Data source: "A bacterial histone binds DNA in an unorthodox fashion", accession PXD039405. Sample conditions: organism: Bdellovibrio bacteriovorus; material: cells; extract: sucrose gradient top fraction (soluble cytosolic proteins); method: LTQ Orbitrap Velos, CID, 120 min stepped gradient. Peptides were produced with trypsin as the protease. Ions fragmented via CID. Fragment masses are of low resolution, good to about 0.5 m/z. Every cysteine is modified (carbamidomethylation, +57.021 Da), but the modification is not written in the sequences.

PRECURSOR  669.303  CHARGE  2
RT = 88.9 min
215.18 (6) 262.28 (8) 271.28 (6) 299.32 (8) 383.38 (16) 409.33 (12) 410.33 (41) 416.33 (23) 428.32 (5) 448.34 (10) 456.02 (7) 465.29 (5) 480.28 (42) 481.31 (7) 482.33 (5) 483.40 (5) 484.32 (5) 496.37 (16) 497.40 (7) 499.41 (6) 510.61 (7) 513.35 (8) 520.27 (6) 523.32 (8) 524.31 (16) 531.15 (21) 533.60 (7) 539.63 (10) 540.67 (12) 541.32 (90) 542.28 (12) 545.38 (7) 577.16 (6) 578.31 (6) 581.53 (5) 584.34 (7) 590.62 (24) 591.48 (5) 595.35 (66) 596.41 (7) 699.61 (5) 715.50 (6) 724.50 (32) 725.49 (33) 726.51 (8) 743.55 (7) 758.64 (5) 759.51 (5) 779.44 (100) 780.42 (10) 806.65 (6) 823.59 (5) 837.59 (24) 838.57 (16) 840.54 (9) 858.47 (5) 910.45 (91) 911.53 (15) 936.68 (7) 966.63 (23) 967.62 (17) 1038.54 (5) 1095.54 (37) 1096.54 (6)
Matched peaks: 779.44 = y7 | 910.45 = y8 | 541.32 = b5-H2O | 595.35 = y5 | 480.28 = y4 | 410.33 = b4-H2O | 1095.54 = y10 | 725.49 = b7-H2O | 409.33 = y3 | 780.42 = y7 13C | 840.54 = b8-H2O | 726.51 = b7-H2O 13C | 262.28 = y2 | 743.55 = b7 | 596.41 = y5 13C | 481.31 = y4 13C | 1096.54 = y10 13C | 715.50 = a7 | 215.18 = a2 | 858.47 = b8 | 428.32 = b4 | 1038.54 = y9
Putative IDs:
* EIGQMLADAM(ox)DK - 0.90
Modifications: oxidation on M10; Monoisotopic mass: 1336.6003 Da; Share of listed intensity explained: 58%; Bonds covered: 8 of 11; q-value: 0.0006; From protein: Chaperonin GroEL (groEL, Q6MRI1); Organism: Bdellovibrio bacteriovorus; Residues whose order the peaks leave open: E1-I2, L6-A7, D11-K12